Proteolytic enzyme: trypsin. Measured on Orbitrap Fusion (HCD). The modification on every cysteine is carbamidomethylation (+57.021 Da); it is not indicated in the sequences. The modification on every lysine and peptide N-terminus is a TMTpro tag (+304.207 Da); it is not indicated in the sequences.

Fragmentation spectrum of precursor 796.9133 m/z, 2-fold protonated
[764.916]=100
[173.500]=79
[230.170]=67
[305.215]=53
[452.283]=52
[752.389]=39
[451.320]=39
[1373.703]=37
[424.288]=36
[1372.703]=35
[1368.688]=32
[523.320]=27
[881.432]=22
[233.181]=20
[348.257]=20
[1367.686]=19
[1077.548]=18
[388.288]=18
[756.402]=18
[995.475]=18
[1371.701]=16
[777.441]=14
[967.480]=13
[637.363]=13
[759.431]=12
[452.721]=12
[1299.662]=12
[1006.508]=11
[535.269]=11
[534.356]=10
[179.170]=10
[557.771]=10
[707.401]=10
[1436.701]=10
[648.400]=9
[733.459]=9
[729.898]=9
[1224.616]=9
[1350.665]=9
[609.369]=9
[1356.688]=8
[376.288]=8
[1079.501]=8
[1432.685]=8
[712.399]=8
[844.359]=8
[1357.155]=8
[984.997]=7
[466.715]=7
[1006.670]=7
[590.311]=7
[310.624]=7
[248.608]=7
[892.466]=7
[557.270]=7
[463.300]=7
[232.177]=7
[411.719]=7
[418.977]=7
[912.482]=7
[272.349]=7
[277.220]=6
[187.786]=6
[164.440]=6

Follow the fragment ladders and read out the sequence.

Precursor neutral mass is 1591.812 Da (m/z 796.9133, charge state 2+).

b series read N-terminus first; origin at a proton (1.007):
b1 452.283: +451.276 = F with the terminal +304.21
b2 523.320: +71.037 = A
b3 637.363: +114.043 = N
b4 752.389: +115.026 = D
b5 881.432: +129.043 = E
b6 995.475: +114.043 = N
Gap from the last b ion to MH+ - H2O: 579.33 = a gap consistent with K(+304.21) + M(+15.99)

Combined: FANDEN[gap 579.33]. These steps give only the mass of each gap.

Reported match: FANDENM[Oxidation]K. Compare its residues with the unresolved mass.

M[Oxidation]K[TMTpro] weighs 579.338, for the gap of 579.33.
Calculated mass 1591.816 Da; observed 1591.812 Da.

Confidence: high, 99%
Peak assignments:
305.215: tag ion
424.288: a1
451.320: y1
452.283: b1
523.320: b2
534.356: y2-CH4SO
609.369: a3
637.363: b3
648.400: y3-CH4SO
712.399: y3
752.389: b4
764.916: p-CH4SO^2
777.441: y4-CH4SO
881.432: b5
892.466: y5-CH4SO
967.480: a6
995.475: b6
1006.508: y6-CH4SO
1077.548: y7-CH4SO